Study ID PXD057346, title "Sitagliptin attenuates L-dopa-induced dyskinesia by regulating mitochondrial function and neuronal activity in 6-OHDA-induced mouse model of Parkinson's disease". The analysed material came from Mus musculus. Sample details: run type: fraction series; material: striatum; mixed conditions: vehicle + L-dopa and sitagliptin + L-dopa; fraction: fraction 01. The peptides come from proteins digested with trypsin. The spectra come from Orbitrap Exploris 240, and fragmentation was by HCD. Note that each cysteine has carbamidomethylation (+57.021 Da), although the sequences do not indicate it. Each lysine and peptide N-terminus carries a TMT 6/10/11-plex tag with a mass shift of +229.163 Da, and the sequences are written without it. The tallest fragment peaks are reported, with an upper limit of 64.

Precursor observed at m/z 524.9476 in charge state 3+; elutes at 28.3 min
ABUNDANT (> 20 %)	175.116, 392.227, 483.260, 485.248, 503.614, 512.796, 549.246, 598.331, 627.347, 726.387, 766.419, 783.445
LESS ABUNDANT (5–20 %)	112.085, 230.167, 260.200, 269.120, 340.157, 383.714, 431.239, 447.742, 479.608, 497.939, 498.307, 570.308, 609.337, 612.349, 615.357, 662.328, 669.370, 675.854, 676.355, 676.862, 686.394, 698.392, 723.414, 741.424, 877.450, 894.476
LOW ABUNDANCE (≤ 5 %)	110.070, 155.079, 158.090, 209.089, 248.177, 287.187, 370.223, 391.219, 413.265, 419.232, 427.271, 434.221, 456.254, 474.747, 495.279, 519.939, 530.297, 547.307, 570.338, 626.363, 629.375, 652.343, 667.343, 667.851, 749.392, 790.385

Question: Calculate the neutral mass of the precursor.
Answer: 1571.821 Da; that is (m/z − 1.00728) times 3.

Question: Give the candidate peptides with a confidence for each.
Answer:
  GM[+15.9949]DLQPGNALRR: 99%

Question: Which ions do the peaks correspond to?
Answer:
485.248 → b3-64
766.419 → y7-17
503.614 → parent-64(3+)
549.246 → b3
783.445 → y7
175.116 → y1
598.331 → b4-64
392.227 → y7(2+)
726.387 → b5-64
512.796 → y9(2+)
609.337 → internal PGNALR
669.370 → y6-17
662.328 → b4
383.714 → y7-17(2+)
112.085 → imm(R-17)
230.167 → cleaved tag
686.394 → y6
612.349 → y5-17
570.308 → y10(2+)
447.742 → y8-17(2+)
340.157 → internal PGNA
269.120 → internal PGN
894.476 → y8-17
498.307 → y4-17
434.221 → b2
370.223 → b2-64
790.385 → b5
427.271 → y3-17
287.187 → b1
158.090 → y1-17
629.375 → y5
456.254 → y8(2+)

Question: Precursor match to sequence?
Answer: A theoretical m/z of 524.9541 puts the error at -12.4 ppm.